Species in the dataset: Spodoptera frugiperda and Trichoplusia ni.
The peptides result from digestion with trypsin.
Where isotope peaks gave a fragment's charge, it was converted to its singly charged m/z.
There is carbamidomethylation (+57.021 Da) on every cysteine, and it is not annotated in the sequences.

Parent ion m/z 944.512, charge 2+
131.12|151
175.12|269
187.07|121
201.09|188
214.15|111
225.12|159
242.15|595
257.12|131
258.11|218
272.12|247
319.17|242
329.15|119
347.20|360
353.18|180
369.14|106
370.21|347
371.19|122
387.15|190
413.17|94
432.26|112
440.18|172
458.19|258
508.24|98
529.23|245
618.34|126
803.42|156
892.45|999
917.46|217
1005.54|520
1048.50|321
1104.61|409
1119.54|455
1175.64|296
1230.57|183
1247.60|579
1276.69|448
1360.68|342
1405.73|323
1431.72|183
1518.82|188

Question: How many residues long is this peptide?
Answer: It has 17 residues.

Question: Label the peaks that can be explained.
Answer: y1 = 175.12; y3 = 347.20; y8 = 892.45; y9 = 1005.54; y10 = 1104.61; y11 = 1175.64; y12 = 1276.69; y13 = 1405.73; y14 = 1518.82; b2 = 242.15; b3 = 370.21; b2-NH3 = 225.12; b3-NH3 = 353.18; a2 = 214.15; internal QQ = 257.12; internal QLE = 371.19

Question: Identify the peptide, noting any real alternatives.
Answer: LQQLETAVLPLYGDTAR
Match confidence: firm, 99%

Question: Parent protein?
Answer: Exocyst complex component 7 (LOC118263296, A0A2H1X227, Spodoptera frugiperda), residues 49 to 65; it is shared, with other genes numbering 1.

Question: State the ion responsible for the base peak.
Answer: m/z 892.45: y8, the last 8 residues (PLYGDTAR), charge 1+.

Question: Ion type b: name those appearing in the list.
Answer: b2 and b3.

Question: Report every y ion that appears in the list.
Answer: y1, y3, y8, y9, y10, y11, y12, y13 and y14.